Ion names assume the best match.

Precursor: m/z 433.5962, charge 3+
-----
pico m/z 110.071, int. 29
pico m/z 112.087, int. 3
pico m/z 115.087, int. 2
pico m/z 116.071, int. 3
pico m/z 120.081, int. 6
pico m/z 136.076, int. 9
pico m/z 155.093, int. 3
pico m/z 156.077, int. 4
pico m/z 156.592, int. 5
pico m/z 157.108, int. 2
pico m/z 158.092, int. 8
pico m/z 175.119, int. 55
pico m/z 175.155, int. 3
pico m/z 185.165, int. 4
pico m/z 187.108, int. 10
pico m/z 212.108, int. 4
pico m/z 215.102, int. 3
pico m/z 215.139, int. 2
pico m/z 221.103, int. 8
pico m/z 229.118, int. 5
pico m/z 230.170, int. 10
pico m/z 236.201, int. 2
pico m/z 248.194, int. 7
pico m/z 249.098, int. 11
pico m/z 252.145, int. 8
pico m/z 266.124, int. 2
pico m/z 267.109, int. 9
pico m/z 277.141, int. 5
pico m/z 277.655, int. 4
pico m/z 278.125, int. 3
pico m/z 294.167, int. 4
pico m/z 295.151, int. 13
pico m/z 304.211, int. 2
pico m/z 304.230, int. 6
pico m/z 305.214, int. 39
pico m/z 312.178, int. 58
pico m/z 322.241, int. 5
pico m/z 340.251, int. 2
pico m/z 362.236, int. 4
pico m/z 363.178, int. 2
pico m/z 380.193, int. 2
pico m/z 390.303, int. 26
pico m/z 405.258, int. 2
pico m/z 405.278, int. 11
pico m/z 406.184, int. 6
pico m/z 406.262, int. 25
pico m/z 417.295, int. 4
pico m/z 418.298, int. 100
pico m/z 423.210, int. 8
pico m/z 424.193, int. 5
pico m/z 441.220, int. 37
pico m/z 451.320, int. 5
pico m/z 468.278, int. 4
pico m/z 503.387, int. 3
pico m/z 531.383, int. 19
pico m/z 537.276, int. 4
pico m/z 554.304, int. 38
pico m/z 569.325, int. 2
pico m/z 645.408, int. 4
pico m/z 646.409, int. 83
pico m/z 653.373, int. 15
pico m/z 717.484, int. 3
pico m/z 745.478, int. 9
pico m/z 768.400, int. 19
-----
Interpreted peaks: 418.298 b1; 646.409 b3; 312.178 y2; 175.119 y1; 305.214 whole tag; 554.304 y4; 441.220 y3; 110.071 imm H; 390.303 a1; 531.383 b2; 768.400 y6; 653.373 y5; 295.151 y2-NH3; 249.098 EH-H2O internal; 187.108 DV-CO internal; 267.109 EH internal; 745.478 b4; 423.210 y3-H2O; 158.092 y1-NH3; 229.118 ID internal; 424.193 y3-NH3; 156.592 y2^2; 537.276 y4-NH3; 277.655 y4^2; 212.108 y3-H2O^2; 294.167 y2-H2O; 503.387 a2; 717.484 a4; 215.102 DV internal; 112.087 imm R-NH3; 380.193 IEH internal; 157.108 y1-H2O
Peptide call: (tmtpro)-LIDVIEHR
How sure: confident
Other possibilities: none
Modifications: a TMTpro tag on the N-terminus
Calculated monoisotopic mass: 1297.7679 Da
Mass error: -0.8 ppm
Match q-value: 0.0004
Taxon: Homo sapiens

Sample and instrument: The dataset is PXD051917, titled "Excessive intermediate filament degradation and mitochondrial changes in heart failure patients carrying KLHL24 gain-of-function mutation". Species: Homo sapiens. The study asks how a gain-of-function mutation in the ubiquitin ligase adaptor KLHL24 causes heart failure. It compares patient-derived induced pluripotent stem cell cardiomyocytes carrying the mutation with gene-repaired isogenic controls by TMT proteomics, and patient left ventricle tissue with control tissue by label-free proteomics. For digestion, trypsin was used. Setup: Orbitrap Exploris 480, HCD.